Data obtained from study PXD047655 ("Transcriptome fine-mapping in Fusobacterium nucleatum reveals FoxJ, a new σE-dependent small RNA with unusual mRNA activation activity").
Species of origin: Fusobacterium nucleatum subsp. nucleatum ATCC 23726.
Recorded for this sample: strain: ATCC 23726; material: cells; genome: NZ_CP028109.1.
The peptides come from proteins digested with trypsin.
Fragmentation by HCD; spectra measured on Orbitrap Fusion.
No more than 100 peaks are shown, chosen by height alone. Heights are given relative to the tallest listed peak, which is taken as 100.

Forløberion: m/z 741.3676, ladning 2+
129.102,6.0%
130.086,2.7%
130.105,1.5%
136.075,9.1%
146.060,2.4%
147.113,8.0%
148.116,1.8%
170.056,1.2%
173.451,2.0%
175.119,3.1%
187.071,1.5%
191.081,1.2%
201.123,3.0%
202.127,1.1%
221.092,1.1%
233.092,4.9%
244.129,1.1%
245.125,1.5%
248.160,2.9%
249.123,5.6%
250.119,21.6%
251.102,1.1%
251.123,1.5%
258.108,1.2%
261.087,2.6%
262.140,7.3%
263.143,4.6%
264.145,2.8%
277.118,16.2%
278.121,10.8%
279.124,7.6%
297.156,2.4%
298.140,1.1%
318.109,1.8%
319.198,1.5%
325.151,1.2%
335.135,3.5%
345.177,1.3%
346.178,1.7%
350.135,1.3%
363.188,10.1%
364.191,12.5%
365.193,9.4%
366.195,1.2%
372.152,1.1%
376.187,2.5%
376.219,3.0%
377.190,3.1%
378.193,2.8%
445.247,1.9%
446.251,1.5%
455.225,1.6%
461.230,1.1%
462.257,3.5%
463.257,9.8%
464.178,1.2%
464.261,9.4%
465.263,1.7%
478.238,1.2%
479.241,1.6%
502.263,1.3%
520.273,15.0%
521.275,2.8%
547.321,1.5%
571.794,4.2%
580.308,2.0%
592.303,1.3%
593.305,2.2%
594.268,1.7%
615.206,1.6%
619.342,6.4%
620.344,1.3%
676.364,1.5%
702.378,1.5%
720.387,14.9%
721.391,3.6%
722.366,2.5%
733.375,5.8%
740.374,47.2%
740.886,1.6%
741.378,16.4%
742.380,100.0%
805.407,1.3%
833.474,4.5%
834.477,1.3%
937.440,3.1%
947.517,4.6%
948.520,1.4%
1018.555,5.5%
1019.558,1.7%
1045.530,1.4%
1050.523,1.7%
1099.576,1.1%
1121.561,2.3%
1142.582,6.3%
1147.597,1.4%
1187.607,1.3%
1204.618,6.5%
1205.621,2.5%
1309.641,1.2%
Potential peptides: {"NYGEANITVGSGATK": "99%"}
Formula: C62H100N18O24
Theoretical neutral mass: 1480.7158 Da
Mass error: +3.3 ppm
Explained intensity: 30%
Backbone bonds with an ion: 12 of 14
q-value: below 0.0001
Observed mass: 1480.721 Da
Order not shown by the fragments: N1-Y2, G10-S11
Peak assignments:
* 129.102 = y1-H2O
* 130.086 = y1-NH3
* 130.105 = y1-H2O iso1
* 136.075 = imm. Y
* 147.113 = y1
* 148.116 = y1 iso1
* 187.071 = int(GE)
* 201.123 = int(TV)
* 221.092 = int(YG)
* 244.129 = int(VGS)
* 248.160 = y2
* 250.119 = a2
* 251.123 = a2 iso1
* 258.108 = int(GEA)
* 261.087 = b2-NH3
* 318.109 = b3-NH3
* 319.198 = y3
* 335.135 = b3
* 345.177 = int(TVGS)
* 350.135 = int(YGE)
* 372.152 = int(GEAN)
* 376.219 = y4
* 464.178 = b4
* 502.263 = y6-H2O
* 520.273 = y6
* 521.275 = y6 iso1
* 619.342 = y7
* 620.344 = y7 iso1
* 702.378 = y8-H2O
* 720.387 = y8
* 721.391 = y8 iso1
* 833.474 = y9
* 834.477 = y9 iso1
* 947.517 = y10
* 948.520 = y10 iso1
* 1018.555 = y11
* 1019.558 = y11 iso1
* 1147.597 = y12
* 1204.618 = y13
* 1205.621 = y13 iso1